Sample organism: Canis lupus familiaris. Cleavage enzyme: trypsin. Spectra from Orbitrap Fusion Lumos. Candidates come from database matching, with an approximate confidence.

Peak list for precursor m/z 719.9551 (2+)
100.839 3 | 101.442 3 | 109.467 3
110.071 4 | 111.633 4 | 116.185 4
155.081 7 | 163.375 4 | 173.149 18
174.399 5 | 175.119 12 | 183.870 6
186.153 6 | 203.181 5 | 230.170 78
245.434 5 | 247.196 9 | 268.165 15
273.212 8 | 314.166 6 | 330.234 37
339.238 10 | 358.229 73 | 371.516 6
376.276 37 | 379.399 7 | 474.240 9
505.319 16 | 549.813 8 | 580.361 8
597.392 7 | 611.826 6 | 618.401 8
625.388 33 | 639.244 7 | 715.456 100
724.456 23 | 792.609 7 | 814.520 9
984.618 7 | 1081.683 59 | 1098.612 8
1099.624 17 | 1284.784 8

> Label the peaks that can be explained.
y1+	376.276
y2+	505.319
y3+	618.401
y4+	715.456
y5+	814.520
y8+	1081.683
b1+	358.229
b4+	625.388
b5+	724.456
a1+	330.234
a4+	597.392
PG internal	155.081
PGL internal	268.165
tag ion	230.170

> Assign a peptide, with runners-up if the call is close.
{"(tmt)-QPGLVPLEK(tmt)": 0.99}

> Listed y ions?
y1, y2, y3, y4, y5 and y8.

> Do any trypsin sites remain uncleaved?
No.

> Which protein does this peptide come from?
Nuclear pore complex protein Nup98-Nup96 (CHRNA10, A0A8C0THN7), residues 1114 to 1122.